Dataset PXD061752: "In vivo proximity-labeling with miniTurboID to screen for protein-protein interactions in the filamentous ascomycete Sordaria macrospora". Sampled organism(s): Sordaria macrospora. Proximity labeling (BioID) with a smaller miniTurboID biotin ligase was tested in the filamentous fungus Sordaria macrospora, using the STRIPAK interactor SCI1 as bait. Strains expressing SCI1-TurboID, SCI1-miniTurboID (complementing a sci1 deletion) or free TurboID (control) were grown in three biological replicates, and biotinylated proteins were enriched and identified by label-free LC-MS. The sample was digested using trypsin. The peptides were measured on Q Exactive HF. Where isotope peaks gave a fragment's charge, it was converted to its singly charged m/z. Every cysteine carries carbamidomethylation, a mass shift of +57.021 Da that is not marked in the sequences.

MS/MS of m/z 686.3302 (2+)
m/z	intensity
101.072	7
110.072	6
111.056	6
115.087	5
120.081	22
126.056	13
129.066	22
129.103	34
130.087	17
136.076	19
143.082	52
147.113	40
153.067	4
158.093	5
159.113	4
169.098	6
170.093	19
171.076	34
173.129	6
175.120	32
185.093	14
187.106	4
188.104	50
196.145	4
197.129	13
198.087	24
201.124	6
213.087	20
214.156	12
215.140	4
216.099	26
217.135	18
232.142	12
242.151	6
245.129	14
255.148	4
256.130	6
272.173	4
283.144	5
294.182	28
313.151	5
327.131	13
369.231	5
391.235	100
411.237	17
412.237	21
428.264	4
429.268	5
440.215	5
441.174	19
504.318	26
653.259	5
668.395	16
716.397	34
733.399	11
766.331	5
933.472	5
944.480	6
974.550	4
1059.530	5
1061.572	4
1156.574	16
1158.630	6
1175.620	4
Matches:
1) NTPDNNPDIPFK	near certain
Modified residues: none
Calculated monoisotopic mass: 1370.6466 Da
Explained intensity: 55%
Bond coverage: 8 of 11
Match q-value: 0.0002
Protein: Uncharacterized protein (SMACR_03237, A0A8S8ZZ89)
Species: Sordaria macrospora
Measured neutral mass: 1370.646 Da
Order not shown by the fragments: N1-T2, P7-D8
Fragment assignments: {"Imm-F": 120.08, "y1-H2O": 129.10, "y1-NH3": 130.09, "y1": 147.11, "int PD-CO": 185.09, "a2": 188.10, "b2-H2O": 198.09, "int PD": 213.09, "b2": 216.10, "int PF-CO": 217.14, "int PF": 245.13, "y2": 294.18, "b3": 313.15, "int PDN": 327.13, "y3": 391.24, "int NPDI": 440.22, "int PDNN": 441.17, "y4": 504.32, "int PDNNPD": 653.26, "y6": 716.40, "y8": 944.48, "y10": 1156.57}